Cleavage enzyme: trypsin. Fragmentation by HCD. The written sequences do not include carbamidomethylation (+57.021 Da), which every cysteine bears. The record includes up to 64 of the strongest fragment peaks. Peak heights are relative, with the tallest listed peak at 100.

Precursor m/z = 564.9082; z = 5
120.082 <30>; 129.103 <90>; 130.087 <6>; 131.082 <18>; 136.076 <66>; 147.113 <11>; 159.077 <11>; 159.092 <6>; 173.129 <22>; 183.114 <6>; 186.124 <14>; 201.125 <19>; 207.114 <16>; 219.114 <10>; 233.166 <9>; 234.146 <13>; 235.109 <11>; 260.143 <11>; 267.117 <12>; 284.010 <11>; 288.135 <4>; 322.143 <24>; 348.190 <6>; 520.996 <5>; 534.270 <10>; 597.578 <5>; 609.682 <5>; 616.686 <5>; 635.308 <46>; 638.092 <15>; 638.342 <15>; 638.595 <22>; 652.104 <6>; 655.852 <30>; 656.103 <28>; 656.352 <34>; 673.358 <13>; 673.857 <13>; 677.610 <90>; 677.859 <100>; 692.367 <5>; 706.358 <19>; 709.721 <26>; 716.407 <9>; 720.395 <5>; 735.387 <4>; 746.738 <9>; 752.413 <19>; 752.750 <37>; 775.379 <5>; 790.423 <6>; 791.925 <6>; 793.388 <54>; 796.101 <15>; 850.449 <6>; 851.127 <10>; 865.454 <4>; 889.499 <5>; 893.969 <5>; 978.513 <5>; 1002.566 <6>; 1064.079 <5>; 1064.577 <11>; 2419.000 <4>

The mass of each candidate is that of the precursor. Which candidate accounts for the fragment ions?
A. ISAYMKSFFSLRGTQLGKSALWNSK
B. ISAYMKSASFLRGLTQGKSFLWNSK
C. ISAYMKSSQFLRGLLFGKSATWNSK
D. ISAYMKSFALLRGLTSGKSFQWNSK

Option: C; peptide: ISAYMKSSQFLRGLLFGKSATWNSK. b and y ions with a match: 10 for A, 10 for B, 15 for C and 12 for D.

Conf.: 99%
Annotated peaks: immonium F = 120.08 | y1-H2O = 129.10 | y1-NH3 = 130.09 | immonium Y = 136.08 | y1 = 147.11 | immonium W = 159.09 | a2 = 173.13 | b2-H2O = 183.11 | b2 = 201.13 | y2 = 234.15 | int. SAY = 322.14 | y3 = 348.19 | y4 = 534.27 | y6 = 706.36 | y19+++ = 709.72 | b13++ = 735.39 | y20+++ = 752.41 | y20+++ iso1 = 752.75 | y7-H2O = 775.38 | b14++ = 791.93 | y7 = 793.39 | y21+++ = 796.10 | y22+++ = 850.45 | y9 = 978.51 | y19++ = 1064.08 | y19++ iso1 = 1064.58